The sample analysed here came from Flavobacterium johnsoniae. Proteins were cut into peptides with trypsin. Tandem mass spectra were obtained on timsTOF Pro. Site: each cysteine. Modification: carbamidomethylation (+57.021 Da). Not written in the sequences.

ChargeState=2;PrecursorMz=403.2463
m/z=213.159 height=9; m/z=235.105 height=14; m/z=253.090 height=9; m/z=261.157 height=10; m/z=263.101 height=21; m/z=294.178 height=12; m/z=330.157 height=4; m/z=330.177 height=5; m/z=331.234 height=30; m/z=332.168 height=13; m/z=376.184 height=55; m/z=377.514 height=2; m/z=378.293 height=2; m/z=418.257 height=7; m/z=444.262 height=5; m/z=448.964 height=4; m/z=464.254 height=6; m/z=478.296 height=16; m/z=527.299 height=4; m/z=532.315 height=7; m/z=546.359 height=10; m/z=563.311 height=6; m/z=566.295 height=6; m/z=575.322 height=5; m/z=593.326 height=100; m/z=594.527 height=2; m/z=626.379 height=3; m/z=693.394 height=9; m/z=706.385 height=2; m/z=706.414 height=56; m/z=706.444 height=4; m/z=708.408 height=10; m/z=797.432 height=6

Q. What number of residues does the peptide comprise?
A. 7 residues.

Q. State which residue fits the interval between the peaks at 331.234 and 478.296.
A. The spacing of 147.062 matches phenylalanine (F), whose residue mass is 147.068.

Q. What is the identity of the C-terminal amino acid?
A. Lysine, K.

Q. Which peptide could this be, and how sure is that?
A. VLDFLAK
ID confidence: secure

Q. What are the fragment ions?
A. b2 = 213.159, internal DF-CO = 235.105, internal FL = 261.157, internal DF = 263.101, y3 = 331.234, internal LDF = 376.184, y4 = 478.296, y5-H2O = 575.322, y5 = 593.326, y6 = 706.414

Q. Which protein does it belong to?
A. Peptidyl-tRNA hydrolase (pth, A0A1M5HD77), residues 85 to 91.

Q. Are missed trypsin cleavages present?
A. No.

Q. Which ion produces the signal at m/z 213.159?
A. m/z 213.159 is b2: the first 2 residues (VL), charge 1+.